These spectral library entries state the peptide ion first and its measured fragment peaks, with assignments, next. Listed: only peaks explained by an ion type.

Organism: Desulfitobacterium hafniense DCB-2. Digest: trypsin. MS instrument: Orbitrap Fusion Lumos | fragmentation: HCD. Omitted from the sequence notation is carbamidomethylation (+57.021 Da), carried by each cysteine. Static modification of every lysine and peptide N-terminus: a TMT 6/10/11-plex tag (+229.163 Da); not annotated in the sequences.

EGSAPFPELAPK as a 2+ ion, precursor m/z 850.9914
  120.08 (19) imm. F
  230.17 (100) intact tag
  331.22 (52) a(1)
  359.22 (28) b(1)
  376.28 (21) y(1)
  473.33 (29) y(2)
  503.27 (30) b(3)
  544.37 (18) y(3)
  546.31 (26) a(4)
  574.31 (82) b(4)
  818.43 (18) b(6)
  1044.53 (17) b(8)
Chance of being right: 98%

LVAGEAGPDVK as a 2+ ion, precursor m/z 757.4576
  213.09 (4) internal PD
  230.17 (100) intact tag
  270.11 (6) internal GPD
  315.26 (24) a(1)
  343.26 (45) b(1)
  376.28 (31) y(1)
  414.33 (7) a(2)
  442.33 (28) b(2)
  475.35 (37) y(2)
  513.36 (13) b(3)
  570.39 (8) b(4)
  671.43 (8) a(5)
  687.43 (12) y(4)
  699.43 (13) b(5)
  744.45 (12) y(5)
  770.47 (9) b(6)
  815.49 (8) y(6)
  827.49 (7) b(7)
  828.49 (7) b(7) M+1
  1001.55 (5) y(8)
  1039.57 (8) b(9)
  1072.59 (6) y(9)
Chance of being right: 99%